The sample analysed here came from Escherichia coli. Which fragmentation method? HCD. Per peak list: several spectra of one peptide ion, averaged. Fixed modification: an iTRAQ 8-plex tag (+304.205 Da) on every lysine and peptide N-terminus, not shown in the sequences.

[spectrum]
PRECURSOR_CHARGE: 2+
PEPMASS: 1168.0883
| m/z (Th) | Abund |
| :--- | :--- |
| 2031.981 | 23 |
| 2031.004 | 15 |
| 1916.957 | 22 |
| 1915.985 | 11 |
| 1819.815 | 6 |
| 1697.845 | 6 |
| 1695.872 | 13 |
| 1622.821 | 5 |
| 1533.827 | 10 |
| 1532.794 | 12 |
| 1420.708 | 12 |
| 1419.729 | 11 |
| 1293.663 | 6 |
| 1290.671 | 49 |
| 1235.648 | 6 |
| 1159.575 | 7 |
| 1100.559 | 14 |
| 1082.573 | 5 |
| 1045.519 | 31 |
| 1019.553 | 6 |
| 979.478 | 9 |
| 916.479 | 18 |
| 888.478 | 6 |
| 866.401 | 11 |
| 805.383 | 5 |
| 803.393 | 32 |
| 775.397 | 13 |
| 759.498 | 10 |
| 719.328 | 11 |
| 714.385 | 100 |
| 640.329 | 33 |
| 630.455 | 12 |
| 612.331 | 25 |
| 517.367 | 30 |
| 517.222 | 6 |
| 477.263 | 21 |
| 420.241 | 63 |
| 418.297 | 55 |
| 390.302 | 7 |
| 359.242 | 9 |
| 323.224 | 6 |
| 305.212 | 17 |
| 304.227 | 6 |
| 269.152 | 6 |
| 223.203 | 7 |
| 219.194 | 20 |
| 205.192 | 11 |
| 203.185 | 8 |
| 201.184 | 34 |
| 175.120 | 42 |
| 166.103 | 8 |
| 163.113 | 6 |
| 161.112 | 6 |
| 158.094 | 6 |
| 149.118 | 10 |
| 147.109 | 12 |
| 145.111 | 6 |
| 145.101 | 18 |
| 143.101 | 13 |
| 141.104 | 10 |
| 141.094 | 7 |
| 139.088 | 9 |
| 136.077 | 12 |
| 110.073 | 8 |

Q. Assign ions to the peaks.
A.
* 420.241 = b1
* 1290.671 = y11
* 175.120 = y1
* 640.329 = b3
* 803.393 = b4
* 1045.519 = b6
* 612.331 = a3
* 477.263 = b2
* 916.479 = b5
* 305.212 = intact tag
* 1695.872 = y14
* 775.397 = a4
* 136.077 = Y immonium
* 1532.794 = y13
* 719.328 = y6
* 866.401 = y7
* 1915.985 = b14
* 1419.729 = y12
* 979.478 = y8
* 1159.575 = parent-NH3++
* 158.094 = y1-NH3
* 888.478 = a5
* 517.222 = y4-NH3

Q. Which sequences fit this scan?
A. DGYYLEPTILFGQNNMR
How sure: 0.99

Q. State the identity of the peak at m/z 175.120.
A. The peak at m/z 175.120 is the ion y1, which here means the last residue (R), charge 1+.

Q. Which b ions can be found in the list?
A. b1, b2, b3, b4, b5, b6 and b14.